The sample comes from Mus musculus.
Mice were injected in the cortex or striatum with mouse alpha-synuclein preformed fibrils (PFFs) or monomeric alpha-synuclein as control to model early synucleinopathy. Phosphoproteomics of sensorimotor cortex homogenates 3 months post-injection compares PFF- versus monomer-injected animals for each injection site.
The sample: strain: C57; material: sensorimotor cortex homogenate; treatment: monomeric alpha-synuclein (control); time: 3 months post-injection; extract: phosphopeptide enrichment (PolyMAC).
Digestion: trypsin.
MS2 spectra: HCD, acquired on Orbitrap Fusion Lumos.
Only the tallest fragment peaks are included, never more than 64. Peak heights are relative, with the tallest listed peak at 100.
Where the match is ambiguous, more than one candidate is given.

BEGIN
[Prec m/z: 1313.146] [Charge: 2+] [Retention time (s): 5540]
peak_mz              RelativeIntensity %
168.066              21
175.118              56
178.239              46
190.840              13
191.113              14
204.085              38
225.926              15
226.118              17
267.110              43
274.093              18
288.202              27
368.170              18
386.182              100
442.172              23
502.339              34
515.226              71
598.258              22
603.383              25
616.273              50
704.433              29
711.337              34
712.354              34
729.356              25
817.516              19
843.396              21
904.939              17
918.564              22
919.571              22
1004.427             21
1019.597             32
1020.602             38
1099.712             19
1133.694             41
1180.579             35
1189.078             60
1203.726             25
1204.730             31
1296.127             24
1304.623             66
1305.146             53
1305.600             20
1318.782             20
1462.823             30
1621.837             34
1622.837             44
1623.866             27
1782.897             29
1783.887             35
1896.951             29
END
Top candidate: TFHETLNC(cam)C(cam)GSN(deam)ALTTLTTTILR, probability 50%
What each peak is:
- 175.118: y(1)
- 267.110: internal HE
- 288.202: y(2)
- 368.170: b(3)-H2O
- 386.182: b(3)
- 502.339: y(4)
- 515.226: b(4)
- 598.258: b(5)-H2O
- 603.383: y(5)
- 616.273: b(5)
- 704.433: y(6)
- 711.337: b(6)-H2O
- 729.356: b(6)
- 817.516: y(7)
- 843.396: b(7)
- 918.564: y(8)
- 919.571: y(8) iso1
- 1019.597: y(9)
- 1020.602: y(9) iso1
- 1180.579: y(21)-NH3++
- 1189.078: y(21)++
- 1203.726: y(11)
- 1204.730: y(11) iso1
- 1304.623: precursor-NH3++
- 1318.782: y(12)
- 1462.823: y(14)
- 1622.837: y(15)
- 1782.897: y(16)
- 1783.887: y(16) iso1
- 1896.951: y(17)